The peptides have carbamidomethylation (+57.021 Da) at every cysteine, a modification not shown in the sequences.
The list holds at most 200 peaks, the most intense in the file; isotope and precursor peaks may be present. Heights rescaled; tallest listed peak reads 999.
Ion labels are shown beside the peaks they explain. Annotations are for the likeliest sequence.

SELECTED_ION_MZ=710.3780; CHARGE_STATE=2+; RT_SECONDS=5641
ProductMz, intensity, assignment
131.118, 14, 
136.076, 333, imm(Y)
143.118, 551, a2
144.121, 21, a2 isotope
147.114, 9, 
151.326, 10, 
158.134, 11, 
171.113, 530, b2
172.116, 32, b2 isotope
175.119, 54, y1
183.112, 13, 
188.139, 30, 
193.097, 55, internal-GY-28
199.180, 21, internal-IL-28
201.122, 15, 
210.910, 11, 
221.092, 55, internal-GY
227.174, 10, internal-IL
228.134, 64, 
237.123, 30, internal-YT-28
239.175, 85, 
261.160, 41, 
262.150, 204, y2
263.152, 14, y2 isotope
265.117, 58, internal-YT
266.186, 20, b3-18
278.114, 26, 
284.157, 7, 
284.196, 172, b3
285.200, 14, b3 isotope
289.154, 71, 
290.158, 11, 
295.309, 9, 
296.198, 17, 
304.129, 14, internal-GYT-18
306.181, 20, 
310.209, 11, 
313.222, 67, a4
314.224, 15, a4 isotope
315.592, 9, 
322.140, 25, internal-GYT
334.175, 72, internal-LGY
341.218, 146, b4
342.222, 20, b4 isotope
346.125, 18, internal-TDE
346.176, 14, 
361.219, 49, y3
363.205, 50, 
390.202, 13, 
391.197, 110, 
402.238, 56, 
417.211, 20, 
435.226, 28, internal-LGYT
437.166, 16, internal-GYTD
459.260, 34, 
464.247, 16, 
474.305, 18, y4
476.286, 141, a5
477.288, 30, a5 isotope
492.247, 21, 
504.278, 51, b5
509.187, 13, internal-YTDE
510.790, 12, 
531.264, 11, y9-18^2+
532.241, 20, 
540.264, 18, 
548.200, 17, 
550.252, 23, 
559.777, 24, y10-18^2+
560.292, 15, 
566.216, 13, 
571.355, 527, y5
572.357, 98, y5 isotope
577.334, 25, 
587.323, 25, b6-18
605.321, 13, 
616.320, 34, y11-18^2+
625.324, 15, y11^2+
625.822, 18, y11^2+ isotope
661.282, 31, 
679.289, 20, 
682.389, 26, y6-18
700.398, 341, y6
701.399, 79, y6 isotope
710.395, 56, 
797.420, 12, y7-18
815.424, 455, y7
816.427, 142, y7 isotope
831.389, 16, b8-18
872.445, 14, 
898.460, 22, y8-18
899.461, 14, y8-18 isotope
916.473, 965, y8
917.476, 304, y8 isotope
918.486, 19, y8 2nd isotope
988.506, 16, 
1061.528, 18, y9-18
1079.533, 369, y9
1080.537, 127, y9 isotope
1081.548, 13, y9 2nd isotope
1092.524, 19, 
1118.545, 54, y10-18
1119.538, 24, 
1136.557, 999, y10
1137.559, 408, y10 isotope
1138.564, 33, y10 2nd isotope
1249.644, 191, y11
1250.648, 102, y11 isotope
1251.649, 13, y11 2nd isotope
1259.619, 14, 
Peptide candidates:
#1 GILGYTDEPLVSR: confident
Mods: none | Chemical formula: C63H102N16O21 | Precursor error: +0.6 ppm | Matched intensity: 88% | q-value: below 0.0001 | Measured neutral mass: 1418.741 Da | Stretches of unproven order: G1-I2

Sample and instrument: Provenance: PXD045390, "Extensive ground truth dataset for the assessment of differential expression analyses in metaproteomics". The sample was digested using trypsin. Instrument: Orbitrap Exploris 480; fragmentation: HCD.